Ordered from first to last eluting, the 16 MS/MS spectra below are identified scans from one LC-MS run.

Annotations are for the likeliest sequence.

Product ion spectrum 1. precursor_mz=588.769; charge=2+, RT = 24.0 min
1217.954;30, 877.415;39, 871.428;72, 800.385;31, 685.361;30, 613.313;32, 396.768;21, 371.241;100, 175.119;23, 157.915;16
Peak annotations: 175.119 [y1]; 371.241 [y3]; 685.361 [y7]; 800.385 [y8]; 871.428 [y9]
Peptide matches:
1) SAM(ox)ADAGADPVR, probability 90%
Source protein: Coatomer subunit alpha (COP1, B8C5Y5) | Protein positions: 1102-1113 | Order taken from the database: S1-M3, A6-D9, P10-V11

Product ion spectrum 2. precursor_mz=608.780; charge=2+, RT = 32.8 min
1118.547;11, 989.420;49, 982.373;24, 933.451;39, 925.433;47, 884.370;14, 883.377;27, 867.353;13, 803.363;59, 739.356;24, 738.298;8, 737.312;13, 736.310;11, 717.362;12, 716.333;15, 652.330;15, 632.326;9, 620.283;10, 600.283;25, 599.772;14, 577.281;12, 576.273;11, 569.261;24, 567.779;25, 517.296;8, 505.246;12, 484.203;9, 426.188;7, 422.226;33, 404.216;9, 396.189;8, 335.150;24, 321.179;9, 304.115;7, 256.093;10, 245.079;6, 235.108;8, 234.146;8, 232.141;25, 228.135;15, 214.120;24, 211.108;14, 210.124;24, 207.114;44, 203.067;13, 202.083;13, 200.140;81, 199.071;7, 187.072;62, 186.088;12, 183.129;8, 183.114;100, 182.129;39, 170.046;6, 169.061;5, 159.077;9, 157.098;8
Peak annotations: 200.140 [a2]; 210.124 [b2-H2O]; 211.108 [b2-NH3]; 228.135 [b2]; 234.146 [y2]; 321.179 [y3]; 396.189 [b4-H2O]; 404.216 [y4-H2O]; 422.226 [y4]; 484.203 [b5-NH3]; 569.261 [y5]; 599.772 [prec-H2O++]; 652.330 [y6-CH4SO]; 716.333 [y6]; 803.363 [y7]; 925.433 [y9-CH4SO]; 989.420 [y9]
Peptide matches:
1) QVGESFM(ox)TSSK, probability 99%
Source protein: Band 7 domain-containing protein (THAPSDRAFT_40630, B8C1Y2) | Protein positions: 277-287 | Order taken from the database: Q1-V2, G3-E4, S10-K11

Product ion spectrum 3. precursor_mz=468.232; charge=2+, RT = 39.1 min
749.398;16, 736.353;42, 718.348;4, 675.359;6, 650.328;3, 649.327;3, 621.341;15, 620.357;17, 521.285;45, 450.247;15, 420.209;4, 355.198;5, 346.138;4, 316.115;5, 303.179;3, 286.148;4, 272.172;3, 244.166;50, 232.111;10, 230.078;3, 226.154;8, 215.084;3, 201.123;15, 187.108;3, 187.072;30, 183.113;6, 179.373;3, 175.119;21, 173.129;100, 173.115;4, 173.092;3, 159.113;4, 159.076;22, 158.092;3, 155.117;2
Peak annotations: 158.092 [y1-NH3]; 159.076 [a2]; 175.119 [y1]; 187.072 [b2]; 286.148 [y2-NH3]; 303.179 [y2]; 316.115 [b3]; 450.247 [y3]; 521.285 [y4]; 620.357 [y5]; 749.398 [y6]
Peptide matches:
1) GEEVAFQR, probability 99%
Source protein: ER membrane protein complex subunit 1 (THAPSDRAFT_24233, B8C9T9) | Protein positions: 441-448 | Order taken from the database: G1-E2

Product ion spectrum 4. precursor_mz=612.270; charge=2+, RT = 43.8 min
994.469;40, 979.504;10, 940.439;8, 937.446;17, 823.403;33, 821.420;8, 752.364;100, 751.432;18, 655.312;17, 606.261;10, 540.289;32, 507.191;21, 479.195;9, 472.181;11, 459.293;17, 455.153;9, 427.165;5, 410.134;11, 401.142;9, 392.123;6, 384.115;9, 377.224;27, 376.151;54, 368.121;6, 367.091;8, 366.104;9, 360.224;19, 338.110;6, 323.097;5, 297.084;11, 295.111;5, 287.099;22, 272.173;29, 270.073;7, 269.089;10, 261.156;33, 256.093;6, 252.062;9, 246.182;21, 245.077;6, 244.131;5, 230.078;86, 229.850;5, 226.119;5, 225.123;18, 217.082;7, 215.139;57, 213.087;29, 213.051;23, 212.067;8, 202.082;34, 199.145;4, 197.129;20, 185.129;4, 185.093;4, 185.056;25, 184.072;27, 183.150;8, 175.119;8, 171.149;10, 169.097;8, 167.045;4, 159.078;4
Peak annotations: 169.097 [internal-AP]; 185.093 [internal-PD-CO]; 202.082 [a2]; 212.067 [b2-H2O]; 213.051 [b2-NH3]; 213.087 [internal-PD]; 230.078 [b2]; 246.182 [y2]; 269.089 [b3-H2O]; 270.073 [b3-NH3]; 287.099 [b3]; 295.111 [internal-YM]; 376.151 [internal-PDY]; 377.224 [y3]; 384.115 [b4-NH3]; 401.142 [b4]; 455.153 [b5-NH3]; 472.181 [b5]; 507.191 [internal-PDYM]; 540.289 [y4]; 606.261 [internal-PDYMV]; 655.312 [y5]; 752.364 [y6]; 823.403 [y7]; 937.446 [y8]; 994.469 [y9]
Peptide matches:
1) NDGNAPDYMVK, probability 99%
Order taken from the database: N1-D2, V10-K11

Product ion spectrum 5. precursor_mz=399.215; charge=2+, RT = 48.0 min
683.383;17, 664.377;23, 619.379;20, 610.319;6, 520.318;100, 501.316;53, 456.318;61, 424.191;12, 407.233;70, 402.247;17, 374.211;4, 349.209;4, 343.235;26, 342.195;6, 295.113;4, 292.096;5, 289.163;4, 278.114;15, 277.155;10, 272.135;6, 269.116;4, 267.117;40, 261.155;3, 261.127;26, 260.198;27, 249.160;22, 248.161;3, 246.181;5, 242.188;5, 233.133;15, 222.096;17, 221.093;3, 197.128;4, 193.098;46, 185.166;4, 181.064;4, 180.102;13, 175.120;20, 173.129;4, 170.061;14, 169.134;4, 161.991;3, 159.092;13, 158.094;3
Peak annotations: 242.188 [y2-H2O]; 260.198 [y2]; 278.114 [b3]; 342.195 [y5++]; 343.235 [y3-CH4SO]; 374.211 [internal-IM(ox)I]; 407.233 [y3]; 424.191 [internal-YIM(ox)]; 456.318 [y4-CH4SO]; 520.318 [y4]; 619.379 [y5-CH4SO]; 683.383 [y5]
Peptide matches:
1) GGYIM(ox)IK, probability 98%
Source protein: Eukaryotic translation initiation factor 5A (ief5, B8BWG4) | Protein positions: 30-36 | Order taken from the database: I6-K7

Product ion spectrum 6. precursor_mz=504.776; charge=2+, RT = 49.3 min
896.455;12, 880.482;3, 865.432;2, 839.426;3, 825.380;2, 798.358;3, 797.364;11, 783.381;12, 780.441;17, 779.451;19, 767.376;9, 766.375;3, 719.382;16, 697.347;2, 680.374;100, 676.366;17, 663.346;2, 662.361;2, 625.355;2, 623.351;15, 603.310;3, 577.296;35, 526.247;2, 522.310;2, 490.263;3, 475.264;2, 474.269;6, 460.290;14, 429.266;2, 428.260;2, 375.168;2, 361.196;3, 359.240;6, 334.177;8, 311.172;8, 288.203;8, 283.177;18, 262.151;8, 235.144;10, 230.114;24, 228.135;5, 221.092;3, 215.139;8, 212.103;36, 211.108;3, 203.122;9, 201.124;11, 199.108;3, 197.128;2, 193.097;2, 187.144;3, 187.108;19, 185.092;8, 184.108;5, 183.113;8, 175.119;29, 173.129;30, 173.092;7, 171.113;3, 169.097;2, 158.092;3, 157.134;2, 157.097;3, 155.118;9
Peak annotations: 157.097 [internal-VG]; 158.092 [y1-NH3]; 173.092 [internal-AT]; 173.129 [internal-TV-CO]; 175.119 [y1]; 183.113 [internal-TV-H2O]; 193.097 [internal-GY-CO]; 201.124 [internal-TV]; 212.103 [b3-H2O]; 221.092 [internal-GY]; 230.114 [b3]; 288.203 [y2]; 311.172 [b4-H2O]; 359.240 [y3]; 460.290 [y4]; 623.351 [y5]; 662.361 [y6-H2O]; 663.346 [y6-NH3]; 680.374 [y6]; 779.451 [y7]; 880.482 [y8]
Peptide matches:
1) GATVGYTALR, probability 99%
Source protein: Peptidase M16 N-terminal domain-containing protein (THAPSDRAFT_23111, B8C5T0) | Protein positions: 123-132 | Order taken from the database: G1-A2

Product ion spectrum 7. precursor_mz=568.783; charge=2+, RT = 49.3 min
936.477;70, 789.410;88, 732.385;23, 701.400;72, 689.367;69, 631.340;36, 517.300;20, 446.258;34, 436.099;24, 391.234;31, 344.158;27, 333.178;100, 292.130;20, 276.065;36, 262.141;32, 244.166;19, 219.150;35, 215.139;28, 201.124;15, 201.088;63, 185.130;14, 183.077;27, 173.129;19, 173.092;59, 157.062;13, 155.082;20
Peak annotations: 173.092 [a2]; 183.077 [b2-H2O]; 185.130 [internal-AI]; 201.088 [b2]; 262.141 [y2]; 333.178 [y3]; 344.158 [internal-GTNA]; 446.258 [y4]; 517.300 [y5]; 631.340 [y6]; 732.385 [y7]; 789.410 [y8]; 936.477 [y9]
Peptide matches:
1) EAFGTNAIADK, probability 99%
Source protein: P-type Ca(2+) transporter (THAPSDRAFT_264016, B8CBH1) | Protein positions: 21-31 | Order taken from the database: E1-A2, D10-K11

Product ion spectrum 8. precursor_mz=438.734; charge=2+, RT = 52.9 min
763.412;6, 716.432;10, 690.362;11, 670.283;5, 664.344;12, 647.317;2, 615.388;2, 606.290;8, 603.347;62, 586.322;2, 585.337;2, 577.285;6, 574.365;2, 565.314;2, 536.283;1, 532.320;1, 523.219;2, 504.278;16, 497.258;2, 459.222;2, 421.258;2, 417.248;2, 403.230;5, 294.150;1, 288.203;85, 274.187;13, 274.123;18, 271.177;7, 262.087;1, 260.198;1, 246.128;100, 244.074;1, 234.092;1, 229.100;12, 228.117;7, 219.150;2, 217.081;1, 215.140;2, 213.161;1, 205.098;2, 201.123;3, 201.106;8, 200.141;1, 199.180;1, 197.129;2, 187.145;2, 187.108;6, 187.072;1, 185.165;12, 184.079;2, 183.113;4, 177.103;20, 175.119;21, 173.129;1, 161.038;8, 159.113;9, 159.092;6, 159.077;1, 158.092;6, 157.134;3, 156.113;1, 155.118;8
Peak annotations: 158.092 [y1-NH3]; 173.129 [internal-VT-CO]; 175.119 [y1]; 183.113 [internal-VT-H2O]; 185.165 [internal-IV-CO]; 201.123 [internal-VT]; 213.161 [internal-IV]; 217.081 [internal-TD]; 246.128 [a2]; 271.177 [y2-NH3]; 274.123 [b2]; 288.203 [y2]; 403.230 [y3]; 504.278 [y4]; 585.337 [y5-H2O]; 586.322 [y5-NH3]; 603.347 [y5]; 716.432 [y6]
Peptide matches:
1) C(cam)IVTDLR, probability 99%
Source protein: Argininosuccinate synthase (ASSY, B5YLI4) | Protein positions: 62-68 | Order taken from the database: none

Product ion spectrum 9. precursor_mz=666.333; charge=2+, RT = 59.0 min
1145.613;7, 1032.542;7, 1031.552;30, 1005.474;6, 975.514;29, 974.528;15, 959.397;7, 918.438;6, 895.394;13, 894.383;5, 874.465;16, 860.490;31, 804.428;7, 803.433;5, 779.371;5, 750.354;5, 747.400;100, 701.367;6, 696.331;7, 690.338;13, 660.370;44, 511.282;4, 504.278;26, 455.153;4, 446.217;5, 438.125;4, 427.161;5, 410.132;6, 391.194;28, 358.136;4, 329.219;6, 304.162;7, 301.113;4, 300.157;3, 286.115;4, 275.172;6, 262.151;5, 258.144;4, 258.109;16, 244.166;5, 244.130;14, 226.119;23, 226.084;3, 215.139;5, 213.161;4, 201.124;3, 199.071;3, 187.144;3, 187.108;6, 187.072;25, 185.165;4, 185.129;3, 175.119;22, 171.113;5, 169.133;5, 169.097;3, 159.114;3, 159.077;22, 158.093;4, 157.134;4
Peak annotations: 158.093 [y1-NH3]; 159.077 [a2]; 175.119 [y1]; 185.165 [internal-VI-CO]; 187.072 [b2]; 201.124 [internal-LS]; 213.161 [internal-VI]; 258.144 [internal-LSG]; 286.115 [internal-NGN]; 301.113 [b3]; 304.162 [y2]; 358.136 [b4]; 391.194 [y3]; 455.153 [b5-NH3]; 504.278 [y4]; 660.370 [y6]; 747.400 [y7]; 860.490 [y8]; 974.528 [y9]; 1031.552 [y10]
Peptide matches:
1) DANGNLSGVISER, probability 99%
Source protein: CBS domain-containing protein (THAPSDRAFT_22592, B8C208) | Protein positions: 84-96 | Order taken from the database: D1-A2, G8-V9
Likely co-fragmented peptide: VSGLTALNTAEQK/2 at m/z 666.36, with 187.108 [b2]; 244.130 [b3]; 275.172 [y2]; 690.338 [y6]; 874.465 [y8]; 975.514 [y9]; 1145.613 [y11]

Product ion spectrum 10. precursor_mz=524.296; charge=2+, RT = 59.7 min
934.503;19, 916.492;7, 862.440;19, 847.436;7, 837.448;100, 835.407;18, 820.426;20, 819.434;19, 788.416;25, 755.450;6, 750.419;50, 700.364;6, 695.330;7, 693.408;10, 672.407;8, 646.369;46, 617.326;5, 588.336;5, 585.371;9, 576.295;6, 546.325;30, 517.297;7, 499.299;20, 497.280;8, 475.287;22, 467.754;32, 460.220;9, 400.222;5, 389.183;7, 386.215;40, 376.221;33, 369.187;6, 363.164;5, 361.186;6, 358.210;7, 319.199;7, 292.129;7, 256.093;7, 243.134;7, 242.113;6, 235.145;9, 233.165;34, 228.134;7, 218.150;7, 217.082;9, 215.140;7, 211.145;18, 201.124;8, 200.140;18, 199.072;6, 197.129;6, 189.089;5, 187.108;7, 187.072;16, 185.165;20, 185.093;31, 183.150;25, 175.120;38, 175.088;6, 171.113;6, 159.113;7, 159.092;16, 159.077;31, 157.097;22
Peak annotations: 183.150 [a2]; 200.140 [y2-H2O]; 201.124 [y2-NH3]; 211.145 [b2]; 218.150 [y2]; 228.134 [internal-AVG]; 242.113 [internal-PSG]; 292.129 [internal-SGF]; 319.199 [y3]; 358.210 [y4-H2O]; 363.164 [internal-SGFA]; 376.221 [y4]; 389.183 [internal-PSGF]; 460.220 [internal-PSGFA]; 467.754 [y10++]; 475.287 [y5]; 546.325 [y6]; 750.419 [y8]; 819.434 [y9-H2O]; 820.426 [y9-NH3]; 837.448 [y9]; 916.492 [y10-H2O]; 934.503 [y10]
Peptide matches:
1) LPSGFAVGTAK, probability 99%
Source protein: Arginine biosynthesis bifunctional protein ArgJ, mitochondrial (THAPSDRAFT_2779, B8BVB6) | Protein positions: 76-86 | Order taken from the database: G4-F5, A10-K11

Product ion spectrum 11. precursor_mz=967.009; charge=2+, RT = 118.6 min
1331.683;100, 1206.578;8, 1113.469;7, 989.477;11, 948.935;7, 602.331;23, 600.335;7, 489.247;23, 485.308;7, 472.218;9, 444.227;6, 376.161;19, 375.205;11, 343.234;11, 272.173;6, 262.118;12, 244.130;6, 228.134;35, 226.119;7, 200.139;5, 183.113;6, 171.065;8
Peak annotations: 200.139 [a2]; 226.119 [internal-PQ]; 228.134 [b2]; 262.118 [internal-NF]; 343.234 [y3]; 375.205 [b3]; 376.161 [internal-NFN]; 472.218 [b4-NH3]; 485.308 [y5]; 489.247 [b4]; 600.335 [y6]; 602.331 [b5]; 1331.683 [y12]
Peptide matches:
1) LNFNLPQETLYDAAPVK, probability 90%
Source protein: F-type H-ATPase delta subunit (THAPS_19298, B5YP89) | Protein positions: 17-33 | Order taken from the database: L1-N2, P6-Y11, P15-K17

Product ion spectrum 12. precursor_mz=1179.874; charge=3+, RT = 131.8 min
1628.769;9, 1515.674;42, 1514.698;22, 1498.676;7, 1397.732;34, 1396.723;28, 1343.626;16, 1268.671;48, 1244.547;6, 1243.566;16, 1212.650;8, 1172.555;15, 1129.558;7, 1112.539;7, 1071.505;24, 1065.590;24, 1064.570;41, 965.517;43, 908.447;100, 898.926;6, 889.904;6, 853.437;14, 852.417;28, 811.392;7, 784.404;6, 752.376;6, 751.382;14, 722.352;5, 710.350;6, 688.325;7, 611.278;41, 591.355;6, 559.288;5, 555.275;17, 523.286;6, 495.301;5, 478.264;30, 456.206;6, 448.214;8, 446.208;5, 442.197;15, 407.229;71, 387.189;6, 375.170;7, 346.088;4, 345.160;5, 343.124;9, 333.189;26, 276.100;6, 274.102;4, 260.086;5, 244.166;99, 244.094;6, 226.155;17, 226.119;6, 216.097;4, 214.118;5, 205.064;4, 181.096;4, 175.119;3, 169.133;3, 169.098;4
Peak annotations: 169.098 [b2-H2O]; 205.064 [internal-M(ox)G]; 216.097 [internal-QS]; 226.155 [y2-H2O]; 244.094 [internal-DQ]; 244.166 [y2]; 260.086 [internal-SDG]; 274.102 [internal-DGT]; 276.100 [internal-QM(ox)]; 345.160 [internal-C(cam)IA]; 346.088 [internal-DDD]; 375.170 [internal-LTC(cam)]; 387.189 [internal-DGTI]; 407.229 [y3]; 442.197 [b5-H2O]; 446.208 [internal-TC(cam)IA]; 478.264 [y4]; 555.275 [b6-H2O]; 591.355 [y5]; 688.325 [b7]; 751.382 [y6]; 852.417 [y7]; 965.517 [y8]; 1064.570 [y9]; 1243.566 [b12-H2O]; 1244.547 [b12-NH3]; 1268.671 [y11]; 1396.723 [y13]; 1397.732 [y13 isotope]
Peptide matches:
1) VSDGTIDQSEQTFLDDDQM(ox)GAGFVLTC(cam)IAYPK, probability 90%
Source protein: Ferredoxin (petF, A0T0N0) | Protein positions: 54-85 | Order taken from the database: V1-D7, Q8-M19, G20-A21, G22-F23, P31-K32

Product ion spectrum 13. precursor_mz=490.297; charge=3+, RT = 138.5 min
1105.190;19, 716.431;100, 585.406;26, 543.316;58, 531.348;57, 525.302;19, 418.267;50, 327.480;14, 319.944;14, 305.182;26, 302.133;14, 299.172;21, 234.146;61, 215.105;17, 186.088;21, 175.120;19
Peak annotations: 186.088 [internal-GQ]; 215.105 [internal-VD]; 234.146 [y2]; 299.172 [internal-LGQ]; 302.133 [internal-VDS]; 305.182 [y3]; 418.267 [y4]; 525.302 [b5-H2O]; 531.348 [y5]; 543.316 [b5]; 716.431 [y7]
Peptide matches:
1) IKVDSPLGQLLASK, probability 90%
Source protein: NAD(P)-binding domain-containing protein (THAPSDRAFT_21517, B8BVP1) | Protein positions: 512-525 | Order taken from the database: I1-S5, P6-L7, G8-Q9, S13-K14

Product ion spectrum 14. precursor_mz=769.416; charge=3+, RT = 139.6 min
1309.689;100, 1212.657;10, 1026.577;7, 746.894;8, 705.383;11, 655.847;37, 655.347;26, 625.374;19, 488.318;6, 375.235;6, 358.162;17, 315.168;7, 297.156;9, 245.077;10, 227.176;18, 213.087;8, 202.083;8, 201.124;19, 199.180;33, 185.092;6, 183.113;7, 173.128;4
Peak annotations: 173.128 [internal-SL-CO]; 183.113 [internal-SL-H2O]; 185.092 [internal-PD-CO]; 199.180 [a2]; 201.124 [internal-SL]; 202.083 [internal-NS]; 213.087 [internal-PD]; 227.176 [b2]; 245.077 [internal-ED]; 297.156 [internal-LNS-H2O]; 315.168 [internal-LNS]; 358.162 [internal-LED]; 375.235 [y3]; 488.318 [y4]; 625.374 [y5]; 655.347 [y12++]; 655.847 [y12++ isotope]; 1026.577 [y9]; 1212.657 [y11]; 1309.689 [y12]
Peptide matches:
1) LLNSLEDIVPDASSNLHIISR, probability 90%
Source protein: NAD(P)-binding domain-containing protein (THAPSDRAFT_269557, B8LBQ0) | Protein positions: 41-61 | Order taken from the database: N3-V9, D11-A12, S13-L16, I19-R21

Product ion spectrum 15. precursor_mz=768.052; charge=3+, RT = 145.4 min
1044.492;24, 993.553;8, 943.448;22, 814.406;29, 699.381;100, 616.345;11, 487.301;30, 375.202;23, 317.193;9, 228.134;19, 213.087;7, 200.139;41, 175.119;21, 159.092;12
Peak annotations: 159.092 [immonium W]; 175.119 [y1]; 200.139 [a2]; 213.087 [internal-DP]; 228.134 [b2]; 317.193 [y3]; 375.202 [b3]; 487.301 [y5]; 616.345 [b5]; 699.381 [y7]; 814.406 [y8]; 943.448 [y9]; 1044.492 [y10]
Peptide matches:
1) NLFQLWNSALATEDPDAVAAR, probability 99%
Source protein: Calcium/calmodulin-dependent protein kinase II association-domain domain-containing protein (THAPSDRAFT_264181, B8CCH0) | Protein positions: 9-29 | Order taken from the database: N1-L2, Q4-L5, W6-A11, P15-D16, A17-V18

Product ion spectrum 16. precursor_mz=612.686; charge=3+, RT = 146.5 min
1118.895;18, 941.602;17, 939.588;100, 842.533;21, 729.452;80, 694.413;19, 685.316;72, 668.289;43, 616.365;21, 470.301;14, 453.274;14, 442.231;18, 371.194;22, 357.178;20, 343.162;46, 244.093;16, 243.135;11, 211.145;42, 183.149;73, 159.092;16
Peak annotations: 183.149 [internal-PL-CO]; 211.145 [internal-PL]; 243.135 [internal-EI]; 244.093 [internal-NE]; 343.162 [b3]; 357.178 [internal-NEI]; 371.194 [internal-LEQ]; 442.231 [b4]; 453.274 [internal-PLLE]; 470.301 [y8++]; 616.365 [y5]; 668.289 [b6-NH3]; 685.316 [b6]; 694.413 [internal-PLLEQL]; 729.452 [y6]; 842.533 [y7]; 939.588 [y8]
Peptide matches:
1) IDNVNEIVPLLEQLVK, probability 90%
Source protein: Uncharacterized protein (THAPSDRAFT_6610, B8C4T7) | Protein positions: 263-278 | Order taken from the database: I1-N3, N5-E6, I7-V8, E12-K16

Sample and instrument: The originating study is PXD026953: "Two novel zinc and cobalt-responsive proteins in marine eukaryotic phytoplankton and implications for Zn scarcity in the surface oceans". The peptides come from proteins digested with trypsin. Acquired on Q Exactive.